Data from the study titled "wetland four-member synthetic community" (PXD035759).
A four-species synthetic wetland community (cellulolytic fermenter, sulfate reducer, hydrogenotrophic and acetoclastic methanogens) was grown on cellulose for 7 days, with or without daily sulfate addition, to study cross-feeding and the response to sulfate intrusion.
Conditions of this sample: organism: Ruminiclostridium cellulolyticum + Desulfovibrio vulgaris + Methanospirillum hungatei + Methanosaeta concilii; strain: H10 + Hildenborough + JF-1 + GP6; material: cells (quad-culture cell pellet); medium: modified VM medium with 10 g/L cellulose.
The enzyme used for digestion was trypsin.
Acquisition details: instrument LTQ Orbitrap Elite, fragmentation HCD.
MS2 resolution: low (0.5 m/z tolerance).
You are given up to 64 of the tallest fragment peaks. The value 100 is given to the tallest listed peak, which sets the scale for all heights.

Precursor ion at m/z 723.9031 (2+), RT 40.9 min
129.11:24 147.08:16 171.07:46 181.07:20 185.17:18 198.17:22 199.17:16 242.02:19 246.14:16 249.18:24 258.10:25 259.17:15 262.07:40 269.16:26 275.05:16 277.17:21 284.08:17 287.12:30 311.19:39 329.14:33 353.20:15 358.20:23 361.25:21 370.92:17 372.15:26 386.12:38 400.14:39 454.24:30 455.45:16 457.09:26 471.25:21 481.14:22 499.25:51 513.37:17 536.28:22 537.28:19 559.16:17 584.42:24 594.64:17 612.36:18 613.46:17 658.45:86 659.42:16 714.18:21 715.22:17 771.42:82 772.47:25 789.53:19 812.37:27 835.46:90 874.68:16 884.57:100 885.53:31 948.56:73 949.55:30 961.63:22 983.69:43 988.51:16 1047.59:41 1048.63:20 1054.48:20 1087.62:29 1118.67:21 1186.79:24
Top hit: IGASAVLIGETLM(ox)R
Match probability: 0.99
Could also be: n/a
Elemental formula: C62H111N17O20S
Precursor mass error: +0.3 ppm
Bond coverage: 7 of 13
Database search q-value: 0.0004
Protein match: Indole-3-glycerol phosphate synthase (trpC, B8I0V0)
Location: 232-245
Neutral mass: 1445.792 Da
Residues the ladder does not order: I1-G2, I8-E10, T11-R14
Annotation: {"536.28": "y4", "835.46": "y7", "948.56": "y8", "1047.59": "y9", "1118.67": "y10", "171.07": "b2", "242.02": "b3", "329.14": "b4", "400.14": "b5", "499.25": "b6", "612.36": "b7", "311.19": "b4-18", "481.14": "b6-18", "372.15": "a5", "471.25": "a6", "949.55": "y8 M+1", "1048.63": "y9 M+1"}